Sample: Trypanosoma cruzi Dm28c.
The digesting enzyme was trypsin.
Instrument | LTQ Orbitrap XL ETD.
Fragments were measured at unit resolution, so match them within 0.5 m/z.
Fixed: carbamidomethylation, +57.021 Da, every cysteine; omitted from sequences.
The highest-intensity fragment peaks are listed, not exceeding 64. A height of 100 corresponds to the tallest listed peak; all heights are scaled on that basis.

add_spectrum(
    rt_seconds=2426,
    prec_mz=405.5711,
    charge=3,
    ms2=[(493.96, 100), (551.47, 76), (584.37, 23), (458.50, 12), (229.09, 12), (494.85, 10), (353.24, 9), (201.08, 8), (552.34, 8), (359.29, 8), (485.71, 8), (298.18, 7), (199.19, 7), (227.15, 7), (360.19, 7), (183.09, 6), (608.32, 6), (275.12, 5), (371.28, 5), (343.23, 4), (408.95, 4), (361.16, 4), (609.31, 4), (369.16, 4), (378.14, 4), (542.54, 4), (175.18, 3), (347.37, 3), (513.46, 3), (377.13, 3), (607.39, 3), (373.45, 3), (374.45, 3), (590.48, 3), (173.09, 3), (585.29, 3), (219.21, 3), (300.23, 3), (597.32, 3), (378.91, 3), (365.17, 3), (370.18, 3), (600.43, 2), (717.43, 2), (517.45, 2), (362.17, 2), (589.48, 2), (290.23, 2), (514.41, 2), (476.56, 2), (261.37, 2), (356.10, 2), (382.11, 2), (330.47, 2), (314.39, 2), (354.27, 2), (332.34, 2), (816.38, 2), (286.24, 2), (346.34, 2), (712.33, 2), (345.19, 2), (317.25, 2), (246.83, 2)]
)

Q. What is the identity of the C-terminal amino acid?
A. K = lysine.

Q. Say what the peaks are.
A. y(9)++ = 493.96, y(10)++ = 551.47, y(8)++ = 458.50, b(2) = 229.09, a(2) = 201.08, y(6)++ = 359.29, y(2) = 275.12, b(3) = 300.23, y(6) = 717.43, y(4) = 517.45

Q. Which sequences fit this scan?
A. LDAVVAEIEKK
P(correct): 0.99

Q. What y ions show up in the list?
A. y2, y4, y6, y8, y9 and y10.

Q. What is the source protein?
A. Short-chain dehydrogenase (TCDM_14510, V5B6S6), residues 82 to 92.